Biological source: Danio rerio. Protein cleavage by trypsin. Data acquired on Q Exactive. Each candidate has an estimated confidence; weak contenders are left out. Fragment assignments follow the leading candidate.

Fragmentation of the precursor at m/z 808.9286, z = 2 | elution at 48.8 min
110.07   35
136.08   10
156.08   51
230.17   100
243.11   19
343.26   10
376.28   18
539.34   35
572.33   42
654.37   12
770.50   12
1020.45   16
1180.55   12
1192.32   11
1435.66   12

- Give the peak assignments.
  - y1 +K[+229.1629], 376.28
- y2 +Y, 539.34
- y3 +D, 654.37
- b1 +[+229.1629]-L, 343.26
- b3 +ND, 572.33
- imm Y, 136.08
- cleaved tag, 230.17

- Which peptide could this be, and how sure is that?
  [+229.1629]-LNDIYDDYK[+229.1629] (prob. 0.99)

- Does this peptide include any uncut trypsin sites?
  There are none.

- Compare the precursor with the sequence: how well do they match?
  Expected m/z 808.9322; deviation -4.5 ppm.

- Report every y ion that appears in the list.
  y1, y2 and y3.

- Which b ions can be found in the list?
  b1 and b3.